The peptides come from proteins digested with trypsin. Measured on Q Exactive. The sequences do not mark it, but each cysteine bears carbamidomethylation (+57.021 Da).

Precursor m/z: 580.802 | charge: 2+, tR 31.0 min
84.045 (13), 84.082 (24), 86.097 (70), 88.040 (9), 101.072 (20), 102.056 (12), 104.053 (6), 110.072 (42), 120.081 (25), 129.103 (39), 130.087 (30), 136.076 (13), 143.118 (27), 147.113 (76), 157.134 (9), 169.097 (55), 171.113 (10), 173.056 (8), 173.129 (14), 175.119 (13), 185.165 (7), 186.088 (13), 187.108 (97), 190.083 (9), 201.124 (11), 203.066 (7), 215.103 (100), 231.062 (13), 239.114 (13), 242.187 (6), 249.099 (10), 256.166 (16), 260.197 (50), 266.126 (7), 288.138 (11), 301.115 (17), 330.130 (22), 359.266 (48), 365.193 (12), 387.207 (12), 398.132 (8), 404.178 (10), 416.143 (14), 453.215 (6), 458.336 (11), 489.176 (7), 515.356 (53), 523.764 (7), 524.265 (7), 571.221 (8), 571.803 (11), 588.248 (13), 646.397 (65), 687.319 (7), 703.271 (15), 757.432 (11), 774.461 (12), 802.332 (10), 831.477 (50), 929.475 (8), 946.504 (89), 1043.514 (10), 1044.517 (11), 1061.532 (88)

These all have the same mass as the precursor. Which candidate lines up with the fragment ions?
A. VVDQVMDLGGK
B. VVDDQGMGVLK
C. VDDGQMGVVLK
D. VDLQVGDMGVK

C (VDDGQMGVVLK). Matches (b and y ions) = 2 for A, 5 for B, 13 for C and 4 for D.

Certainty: confident, 99%
What each peak is: 84.045: immonium Q-NH3, 84.082: immonium K-NH3, 86.097: immonium L/I, 88.040: immonium D, 101.072: immonium Q, 104.053: immonium M, 129.103: y1-H2O, 130.087: y1-NH3, 147.113: y1, 173.056: int. DG, 186.088: int. GQ, 187.108: a2, 203.066: int. DD-CO, 215.103: b2, 231.062: int. DD, 242.187: y2-H2O, 256.166: int. GVV, 260.197: y2, 288.138: int. MGV, 301.115: int. DGQ, 330.130: b3, 359.266: y3, 387.207: int. MGVV, 416.143: int. DDGQ, 458.336: y4, 515.356: y5, 571.803: precursor-H2O++, 646.397: y6, 703.271: b7, 757.432: y7-NH3, 774.461: y7, 831.477: y8, 929.475: y9-NH3, 946.504: y9, 1043.514: y10-H2O, 1044.517: y10-H2O isotope, 1061.532: y10